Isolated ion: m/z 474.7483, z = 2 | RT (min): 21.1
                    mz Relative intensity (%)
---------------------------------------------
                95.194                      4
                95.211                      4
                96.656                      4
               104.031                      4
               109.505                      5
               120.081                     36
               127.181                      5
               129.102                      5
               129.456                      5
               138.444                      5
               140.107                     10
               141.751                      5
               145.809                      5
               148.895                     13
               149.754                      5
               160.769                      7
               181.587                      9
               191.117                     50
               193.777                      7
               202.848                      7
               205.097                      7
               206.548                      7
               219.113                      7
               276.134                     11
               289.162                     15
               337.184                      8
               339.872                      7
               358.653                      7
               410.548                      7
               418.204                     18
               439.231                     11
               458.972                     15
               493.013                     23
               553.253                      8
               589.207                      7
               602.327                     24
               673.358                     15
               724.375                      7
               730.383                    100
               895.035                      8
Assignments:
289.162 → y3
418.204 → y4
602.327 → y5
673.358 → y6
337.184 → y6²⁺
730.383 → y7
439.231 → y8²⁺
219.113 → b2
276.134 → b3
191.117 → a2
205.097 → internal-FG
120.081 → immonium F
Ranking:
1) AFGAK(prop)EGGR (prob. 90%)
Molecular formula: C41H65N13O13
From protein: Putative glyoxalase/bleomycin resistance protein/dioxygenase (NVIE_025150, A0A060HJQ9)
Position in protein: 36-44

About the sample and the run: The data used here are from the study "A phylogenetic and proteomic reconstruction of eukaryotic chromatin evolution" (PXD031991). Nuclei isolation, acid (HCl or H2SO4) histone extraction, TCA precipitation; propionic anhydride derivatization, trypsin digestion, phenyl isocyanate derivatization; EASY-nLC 1000, 50 cm C18, 90 min gradient, Orbitrap Fusion Lumos, positive DDA with CID and HCD. Experimental condition: organism: Acanthamoeba castellanii; extract: acid-extracted histones. The protease used was trypsin. For these measurements the instrument was Orbitrap Fusion Lumos and fragmentation was done by HCD.